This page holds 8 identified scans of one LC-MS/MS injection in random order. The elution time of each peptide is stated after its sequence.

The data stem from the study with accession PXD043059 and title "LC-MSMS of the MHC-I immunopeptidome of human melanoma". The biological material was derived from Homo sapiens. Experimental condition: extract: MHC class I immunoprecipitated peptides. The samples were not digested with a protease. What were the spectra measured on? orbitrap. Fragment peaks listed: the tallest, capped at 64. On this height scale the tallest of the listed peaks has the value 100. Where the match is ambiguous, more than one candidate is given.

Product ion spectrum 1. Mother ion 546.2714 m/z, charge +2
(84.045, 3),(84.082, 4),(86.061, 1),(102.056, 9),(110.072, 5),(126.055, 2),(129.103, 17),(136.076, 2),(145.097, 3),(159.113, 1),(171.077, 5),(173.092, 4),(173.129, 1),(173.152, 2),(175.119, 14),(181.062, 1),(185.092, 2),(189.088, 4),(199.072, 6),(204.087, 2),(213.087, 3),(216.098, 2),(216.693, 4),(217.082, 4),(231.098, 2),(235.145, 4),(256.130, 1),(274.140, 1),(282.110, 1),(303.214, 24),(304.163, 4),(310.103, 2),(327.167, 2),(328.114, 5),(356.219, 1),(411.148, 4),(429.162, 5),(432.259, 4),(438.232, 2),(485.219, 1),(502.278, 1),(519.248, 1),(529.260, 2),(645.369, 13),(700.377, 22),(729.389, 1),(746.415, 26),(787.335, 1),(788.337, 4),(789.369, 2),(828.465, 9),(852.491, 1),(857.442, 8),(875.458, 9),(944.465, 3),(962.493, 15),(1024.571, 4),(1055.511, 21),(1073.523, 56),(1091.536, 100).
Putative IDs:
  ESETVNKER: 99%
Fragment matches: {"y1 +R": 175.119, "y2 +E": 304.163, "y3 +K": 432.259, "y5 +VN": 645.369, "y6 +T": 746.415, "y7 +E": 875.458, "y7++": 438.232, "y8 +S": 962.493, "b2 +ES": 217.082, "y6-NH3": 729.389, "y7-H2O": 857.442, "b2-H2O": 199.072, "b3-H2O": 328.114, "b4-H2O": 429.162, "a1": 102.056, "a2": 189.088, "p": 1091.536, "imm E-H2O": 84.045, "imm K-NH3": 84.082}
RT (min): 12.4

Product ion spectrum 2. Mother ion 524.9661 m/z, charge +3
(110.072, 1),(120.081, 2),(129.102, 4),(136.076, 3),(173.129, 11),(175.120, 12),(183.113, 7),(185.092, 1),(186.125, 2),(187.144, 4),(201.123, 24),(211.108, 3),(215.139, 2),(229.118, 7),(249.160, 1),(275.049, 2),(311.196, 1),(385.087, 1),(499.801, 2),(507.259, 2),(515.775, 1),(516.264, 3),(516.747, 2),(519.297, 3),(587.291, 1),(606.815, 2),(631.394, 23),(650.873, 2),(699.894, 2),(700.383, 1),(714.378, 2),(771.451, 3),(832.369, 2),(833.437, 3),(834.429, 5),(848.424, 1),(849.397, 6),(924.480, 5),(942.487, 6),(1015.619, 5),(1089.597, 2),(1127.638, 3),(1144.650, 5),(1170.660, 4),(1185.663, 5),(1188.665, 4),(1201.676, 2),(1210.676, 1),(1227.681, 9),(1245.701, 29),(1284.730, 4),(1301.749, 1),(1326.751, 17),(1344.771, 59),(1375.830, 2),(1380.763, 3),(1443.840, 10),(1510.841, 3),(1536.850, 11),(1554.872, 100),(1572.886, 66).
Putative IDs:
  EVVTEIRDKATRR: 98%
Fragment matches: {"y1 +R": 175.120, "y5": 631.394, "y8 +IRD": 1015.619, "y9 +E": 1144.650, "y10 +T": 1245.701, "y11 +V": 1344.771, "y12 +V": 1443.840, "b2 +EV": 229.118, "b8": 942.487, "b12++": 699.894, "y8-NH3++": 499.801, "y9-NH3": 1127.638, "y10-H2O": 1227.681, "y11-H2O": 1326.751, "b2-H2O": 211.108, "b8-H2O": 924.480, "b12-H2O": 1380.763, "a2": 201.123, "p-NH3+++": 519.297, "p": 1572.886}
RT (min): 34.9

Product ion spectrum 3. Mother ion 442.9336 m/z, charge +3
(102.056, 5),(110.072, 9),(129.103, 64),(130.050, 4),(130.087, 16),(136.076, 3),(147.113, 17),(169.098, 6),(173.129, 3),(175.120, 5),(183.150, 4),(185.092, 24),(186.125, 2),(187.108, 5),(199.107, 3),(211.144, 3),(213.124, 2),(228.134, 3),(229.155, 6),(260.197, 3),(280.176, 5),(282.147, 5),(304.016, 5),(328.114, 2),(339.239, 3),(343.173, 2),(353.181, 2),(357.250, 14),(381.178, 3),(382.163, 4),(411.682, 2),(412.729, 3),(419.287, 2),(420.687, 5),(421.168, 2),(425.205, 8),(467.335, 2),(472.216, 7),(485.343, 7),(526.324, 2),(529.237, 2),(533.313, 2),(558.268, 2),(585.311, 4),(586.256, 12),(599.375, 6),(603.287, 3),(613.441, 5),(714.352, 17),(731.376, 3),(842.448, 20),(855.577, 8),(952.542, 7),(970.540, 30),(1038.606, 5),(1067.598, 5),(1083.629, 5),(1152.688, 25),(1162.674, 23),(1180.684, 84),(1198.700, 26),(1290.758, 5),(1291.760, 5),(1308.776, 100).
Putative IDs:
  (ac)-SGREGGKKKPLK: 99%
Fragment matches: {"y1 +K": 147.113, "y2 +L": 260.197, "y3 +P": 357.250, "y4 +K": 485.343, "y5 +K": 613.441, "y8 +GGK": 855.577, "y11++ +GRE": 599.375, "b1 +(ac)-S": 130.050, "b3 +GR": 343.173, "b4 +E": 472.216, "b5 +G": 529.237, "b6 +G": 586.256, "b7 +K": 714.352, "b8 +K": 842.448, "b9 +K": 970.540, "b10 +P": 1067.598, "b11 +L": 1180.684, "y1-H2O": 129.103, "y1-NH3": 130.087, "y3-H2O": 339.239, "y4-H2O": 467.335, "b9-H2O": 952.542, "b11-H2O": 1162.674, "a1": 102.056, "a11": 1152.688, "internal-PL-CO": 183.150, "internal-GK": 186.125, "internal-PL": 211.144}
RT (min): 11.1

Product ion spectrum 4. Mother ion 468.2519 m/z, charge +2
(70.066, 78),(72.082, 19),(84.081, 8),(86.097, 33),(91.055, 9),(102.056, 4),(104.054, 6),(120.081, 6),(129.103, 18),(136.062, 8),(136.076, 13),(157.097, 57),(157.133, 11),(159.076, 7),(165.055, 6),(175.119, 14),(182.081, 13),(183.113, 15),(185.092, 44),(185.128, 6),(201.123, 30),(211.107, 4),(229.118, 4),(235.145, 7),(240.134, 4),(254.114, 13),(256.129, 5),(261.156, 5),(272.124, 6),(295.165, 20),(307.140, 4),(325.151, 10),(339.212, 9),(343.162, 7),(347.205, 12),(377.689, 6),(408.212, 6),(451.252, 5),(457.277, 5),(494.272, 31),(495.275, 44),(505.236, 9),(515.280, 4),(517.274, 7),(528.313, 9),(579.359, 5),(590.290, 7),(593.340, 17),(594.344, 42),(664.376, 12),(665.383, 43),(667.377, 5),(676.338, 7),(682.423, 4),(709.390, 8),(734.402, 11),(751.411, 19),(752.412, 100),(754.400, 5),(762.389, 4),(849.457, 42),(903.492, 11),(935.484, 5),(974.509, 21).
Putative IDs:
  SPSAVFATR: 99%
Fragment matches: {"y1 +R": 175.119, "y3 +AT": 347.205, "y4 +F": 494.272, "y5 +V": 593.340, "y6 +A": 664.376, "y7 +S": 751.411, "b2 +SP": 185.092, "b3 +S": 272.124, "b4 +A": 343.162, "b3-H2O": 254.114, "b4-H2O": 325.151, "a2": 157.097, "internal-PSA": 256.129, "imm P": 70.066, "imm V": 72.082, "imm F": 120.081}
RT (min): 44.1

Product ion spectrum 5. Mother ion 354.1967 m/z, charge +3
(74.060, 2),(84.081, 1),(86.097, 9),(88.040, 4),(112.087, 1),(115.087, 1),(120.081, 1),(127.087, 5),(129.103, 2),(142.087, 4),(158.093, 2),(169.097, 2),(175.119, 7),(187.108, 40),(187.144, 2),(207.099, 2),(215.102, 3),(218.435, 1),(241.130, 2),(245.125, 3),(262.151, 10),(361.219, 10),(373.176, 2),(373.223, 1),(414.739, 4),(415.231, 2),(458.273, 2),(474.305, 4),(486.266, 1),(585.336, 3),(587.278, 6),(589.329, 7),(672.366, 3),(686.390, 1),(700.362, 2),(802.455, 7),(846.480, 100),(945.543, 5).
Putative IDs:
  DVTRDIVSR: 99%
Fragment matches: {"y1 +R": 175.119, "y2 +S": 262.151, "y3 +V": 361.219, "y4 +I": 474.305, "y5 +D": 589.329, "y6++ +R": 373.223, "y7 +T": 846.480, "y8 +V": 945.543, "b2 +DV": 215.102, "b5 +TRD": 587.278, "b6 +I": 700.362, "y1-NH3": 158.093, "y2-NH3": 245.125, "y7-H2O++": 414.739, "y7-NH3++": 415.231, "a1": 88.040, "a2": 187.108, "a6": 672.366, "internal-TRDI": 486.266, "imm T": 74.060, "imm L/I": 86.097, "imm R-NH3": 112.087}
RT (min): 38.3

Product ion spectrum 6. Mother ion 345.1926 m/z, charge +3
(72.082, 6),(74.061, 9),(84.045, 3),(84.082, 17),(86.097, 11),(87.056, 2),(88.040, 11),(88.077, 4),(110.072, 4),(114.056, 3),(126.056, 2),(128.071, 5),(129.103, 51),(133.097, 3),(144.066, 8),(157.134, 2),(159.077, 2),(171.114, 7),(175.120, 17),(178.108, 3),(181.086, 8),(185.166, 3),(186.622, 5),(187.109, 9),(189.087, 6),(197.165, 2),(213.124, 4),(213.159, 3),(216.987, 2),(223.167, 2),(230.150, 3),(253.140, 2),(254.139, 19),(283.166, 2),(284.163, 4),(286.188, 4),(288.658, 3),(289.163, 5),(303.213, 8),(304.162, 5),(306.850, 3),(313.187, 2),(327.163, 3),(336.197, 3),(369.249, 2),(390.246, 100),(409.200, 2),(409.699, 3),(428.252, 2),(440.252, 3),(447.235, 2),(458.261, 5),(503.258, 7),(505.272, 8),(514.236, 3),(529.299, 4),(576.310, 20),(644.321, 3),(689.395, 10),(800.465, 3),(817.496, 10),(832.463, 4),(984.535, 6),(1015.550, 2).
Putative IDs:
  DTKIADSKR: 99%
Fragment matches: {"y1 +R": 175.120, "y2 +K": 303.213, "y3 +S": 390.246, "y4 +D": 505.272, "y4++": 253.140, "y5 +A": 576.310, "y5++": 288.658, "y6 +I": 689.395, "y7 +K": 817.496, "y8+++ +T": 306.850, "b4": 458.261, "b5 +A": 529.299, "b6 +D": 644.321, "y2-NH3": 286.188, "y3-H2O++": 186.622, "y6-H2O++": 336.197, "y7-NH3": 800.465, "b3-H2O": 327.163, "b4-H2O": 440.252, "a1": 88.040, "a2": 189.087, "internal-TK": 230.150, "internal-KIAD": 428.252, "imm T": 74.061, "imm K-NH3": 84.082, "imm L/I": 86.097}
RT (min): 13.0

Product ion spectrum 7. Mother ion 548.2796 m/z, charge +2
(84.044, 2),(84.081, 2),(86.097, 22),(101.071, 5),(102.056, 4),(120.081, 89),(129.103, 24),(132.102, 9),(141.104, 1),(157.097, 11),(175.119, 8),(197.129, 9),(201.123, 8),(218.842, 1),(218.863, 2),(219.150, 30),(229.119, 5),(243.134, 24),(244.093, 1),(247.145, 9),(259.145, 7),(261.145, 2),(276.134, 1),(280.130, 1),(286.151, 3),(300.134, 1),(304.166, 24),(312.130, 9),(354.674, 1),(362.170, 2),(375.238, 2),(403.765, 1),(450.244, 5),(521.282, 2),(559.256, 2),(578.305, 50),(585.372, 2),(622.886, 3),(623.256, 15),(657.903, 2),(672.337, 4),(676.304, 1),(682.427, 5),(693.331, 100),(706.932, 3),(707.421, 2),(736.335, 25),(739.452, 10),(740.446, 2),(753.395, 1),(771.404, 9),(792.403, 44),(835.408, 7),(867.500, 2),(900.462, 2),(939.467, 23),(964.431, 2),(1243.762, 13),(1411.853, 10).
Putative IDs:
  GVFVDGAFQR: 90%
Fragment matches: {"y1 +R": 175.119, "y3 +FQ": 450.244, "y4 +A": 521.282, "y5 +G": 578.305, "y6 +D": 693.331, "y7 +V": 792.403, "y8 +F": 939.467, "b2 +GV": 157.097, "b3 +F": 304.166, "y6-NH3": 676.304, "b3-H2O": 286.151, "a2": 129.103, "internal-VF-CO": 219.150, "internal-DGA": 244.093, "internal-VF": 247.145, "internal-FQ": 276.134, "internal-FVD": 362.170, "imm Q-NH3": 84.044, "imm Q": 101.071, "imm F": 120.081}
RT (min): 62.2

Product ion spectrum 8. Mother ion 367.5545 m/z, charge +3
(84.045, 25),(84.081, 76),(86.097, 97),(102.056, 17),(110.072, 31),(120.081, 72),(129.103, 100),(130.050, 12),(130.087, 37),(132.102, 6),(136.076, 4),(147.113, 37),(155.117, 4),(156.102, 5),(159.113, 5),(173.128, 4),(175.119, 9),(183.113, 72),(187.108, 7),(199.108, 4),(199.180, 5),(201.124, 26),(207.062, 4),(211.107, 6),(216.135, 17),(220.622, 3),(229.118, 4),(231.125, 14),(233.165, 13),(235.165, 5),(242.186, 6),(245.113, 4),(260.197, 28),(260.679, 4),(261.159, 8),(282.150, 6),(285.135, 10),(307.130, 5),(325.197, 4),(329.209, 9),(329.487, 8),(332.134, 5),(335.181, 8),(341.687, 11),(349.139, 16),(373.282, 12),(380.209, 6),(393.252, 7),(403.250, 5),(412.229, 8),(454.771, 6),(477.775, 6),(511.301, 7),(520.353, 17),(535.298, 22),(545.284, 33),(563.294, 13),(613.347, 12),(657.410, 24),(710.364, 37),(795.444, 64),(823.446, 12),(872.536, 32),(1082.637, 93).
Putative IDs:
  EVSKHFILK: 99%
Fragment matches: {"y1 +K": 147.113, "y2 +L": 260.197, "y3 +I": 373.282, "y4 +F": 520.353, "y4++": 260.679, "y5 +H": 657.410, "y5++": 329.209, "y6++ +K": 393.252, "y7 +S": 872.536, "b2 +EV": 229.118, "b8++": 477.775, "y1-H2O": 129.103, "y1-NH3": 130.087, "y2-H2O": 242.186, "b2-H2O": 211.107, "b5-H2O": 563.294, "b5-H2O++": 282.150, "b6-H2O": 710.364, "b7-H2O": 823.446, "b7-H2O++": 412.229, "a1": 102.056, "a2": 201.124, "internal-VS-CO": 159.113, "internal-VS": 187.108, "internal-SK": 216.135, "internal-FI-CO": 233.165, "internal-FI": 261.159, "internal-HF": 285.135, "internal-HFIL": 511.301, "imm E-H2O": 84.045, "imm K-NH3": 84.081, "imm L/I": 86.097, "imm H": 110.072, "imm F": 120.081}
RT (min): 38.1